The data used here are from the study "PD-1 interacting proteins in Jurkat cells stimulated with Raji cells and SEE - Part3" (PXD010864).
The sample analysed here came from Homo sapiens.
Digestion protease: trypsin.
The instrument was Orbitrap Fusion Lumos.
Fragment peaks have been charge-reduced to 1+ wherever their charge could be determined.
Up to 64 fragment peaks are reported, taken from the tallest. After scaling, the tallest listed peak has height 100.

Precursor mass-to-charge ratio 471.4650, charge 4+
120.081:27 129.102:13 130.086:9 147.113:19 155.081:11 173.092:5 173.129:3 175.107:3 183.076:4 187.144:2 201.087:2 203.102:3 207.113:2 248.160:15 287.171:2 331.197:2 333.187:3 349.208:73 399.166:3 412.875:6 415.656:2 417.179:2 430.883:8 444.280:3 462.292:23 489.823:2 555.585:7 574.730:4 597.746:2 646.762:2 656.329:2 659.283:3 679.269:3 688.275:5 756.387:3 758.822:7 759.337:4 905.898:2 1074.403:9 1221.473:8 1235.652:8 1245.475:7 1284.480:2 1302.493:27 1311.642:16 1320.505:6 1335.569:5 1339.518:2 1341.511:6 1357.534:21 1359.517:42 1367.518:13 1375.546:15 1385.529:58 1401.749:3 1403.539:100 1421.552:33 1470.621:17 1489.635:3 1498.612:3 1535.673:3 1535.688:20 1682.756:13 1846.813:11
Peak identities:
147.113  y1
248.160  y2
349.208  y3
175.107  y3 2+
462.292  y4
1335.569  y12
1535.688  y14
1682.756  y15
201.087  b2
574.730  b10 2+
1320.505  b12
1421.552  b13
129.102  y1-H2O
130.086  y1-NH3
331.197  y3-H2O
444.280  y4-H2O
659.283  y12-H2O 2+
759.337  y14-H2O 2+
183.076  b2-H2O
417.179  b4-H2O
1074.403  b9-NH3
1245.475  b11-H2O
1302.493  b12-H2O
1403.539  b13-H2O
758.822  b14-H2O 2+
173.092  a2
203.102  internal TT
120.081  imm(F)
Possible peptides:
#1 EAFSLFDKDGDGTITTK plus a calcium ion in place of two protons (+37.947 Da), site not determined (90%)
Source protein: Calmodulin-1 (CALM1, P0DP23)
Precursor neutral mass: 1881.831 Da